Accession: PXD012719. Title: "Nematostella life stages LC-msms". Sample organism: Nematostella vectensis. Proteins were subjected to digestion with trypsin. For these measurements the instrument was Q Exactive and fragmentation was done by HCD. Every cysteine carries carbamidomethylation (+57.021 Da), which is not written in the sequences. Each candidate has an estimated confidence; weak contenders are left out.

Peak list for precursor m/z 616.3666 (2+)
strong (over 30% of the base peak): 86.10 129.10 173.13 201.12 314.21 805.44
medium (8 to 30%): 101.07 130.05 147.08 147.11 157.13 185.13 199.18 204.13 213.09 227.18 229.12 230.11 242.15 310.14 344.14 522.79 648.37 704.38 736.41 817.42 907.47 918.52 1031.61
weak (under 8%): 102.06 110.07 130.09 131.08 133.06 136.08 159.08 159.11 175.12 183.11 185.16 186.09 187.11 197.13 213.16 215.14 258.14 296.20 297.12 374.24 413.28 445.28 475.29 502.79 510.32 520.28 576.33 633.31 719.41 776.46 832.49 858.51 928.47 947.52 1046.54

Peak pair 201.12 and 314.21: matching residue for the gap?
Observed difference: 113.09. Matching residue: leucine or isoleucine (L/I). Residue mass: 113.08.

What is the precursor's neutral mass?
First m/z − 1.00728, then × 2: 1230.719 Da.

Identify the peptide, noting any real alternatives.
TVIITGATTGIGK
Estimated confidence: firm, 99%
Next best: none

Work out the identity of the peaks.
| m/z | ion |
|---|---|
| 86.10 | imm L/I |
| 129.10 | y1-H2O |
| 130.09 | y1-NH3 |
| 131.08 | int TG-CO |
| 147.11 | y1 |
| 159.08 | int TG |
| 173.13 | a2 |
| 183.11 | b2-H2O |
| 185.16 | int VI-CO |
| 187.11 | y2-NH3 |
| 197.13 | int IT-H2O |
| 199.18 | int II-CO |
| 201.12 | b2 |
| 204.13 | y2 |
| 213.16 | int VI |
| 215.14 | int IT |
| 227.18 | int II |
| 230.11 | int TGA |
| 296.20 | b3-H2O |
| 314.21 | b3 |
| 374.24 | y4 |
| 475.29 | y5 |
| 576.33 | y6 |
| 805.44 | y9 |
| 918.52 | y10 |
| 1031.61 | y11 |